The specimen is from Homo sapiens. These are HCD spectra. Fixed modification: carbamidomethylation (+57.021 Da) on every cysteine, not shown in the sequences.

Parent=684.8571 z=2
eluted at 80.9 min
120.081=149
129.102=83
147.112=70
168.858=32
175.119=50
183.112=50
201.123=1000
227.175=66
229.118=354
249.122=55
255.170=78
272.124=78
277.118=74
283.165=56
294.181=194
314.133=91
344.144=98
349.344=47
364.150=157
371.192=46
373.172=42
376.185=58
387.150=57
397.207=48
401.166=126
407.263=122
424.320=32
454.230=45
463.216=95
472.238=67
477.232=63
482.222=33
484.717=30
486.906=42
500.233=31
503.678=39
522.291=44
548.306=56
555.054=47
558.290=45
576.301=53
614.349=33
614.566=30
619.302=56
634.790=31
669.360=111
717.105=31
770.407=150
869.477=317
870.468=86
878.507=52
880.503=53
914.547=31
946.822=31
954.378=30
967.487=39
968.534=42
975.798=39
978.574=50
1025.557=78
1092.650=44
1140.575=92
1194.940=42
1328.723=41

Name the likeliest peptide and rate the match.
DLDGVVTFDLFK (99%)

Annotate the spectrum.
120.08,immonium F
129.10,y1-18
147.11,y1
201.12,a2
229.12,b2
249.12,internal-TF
272.12,internal-DGV
294.18,y2
344.14,b3
364.15,internal-TFD
371.19,internal-DGVV
373.17,a4
376.19,internal-FDL
401.17,b4
407.26,y3
463.22,internal-VTFD
472.24,a5
477.23,internal-TFDL
482.22,b5-18
500.23,b5
522.29,y4
669.36,y5
770.41,y6
869.48,y7
968.53,y8
1025.56,y9

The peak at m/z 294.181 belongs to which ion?
m/z 294.181 = y2; the last 2 residues (FK), charge 1+.

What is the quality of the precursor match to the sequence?
Theory gives m/z 684.8559; the error is then +1.7 ppm.

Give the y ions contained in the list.
y1, y2, y3, y4, y5, y6, y7, y8 and y9.

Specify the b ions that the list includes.
b2, b3, b4 and b5.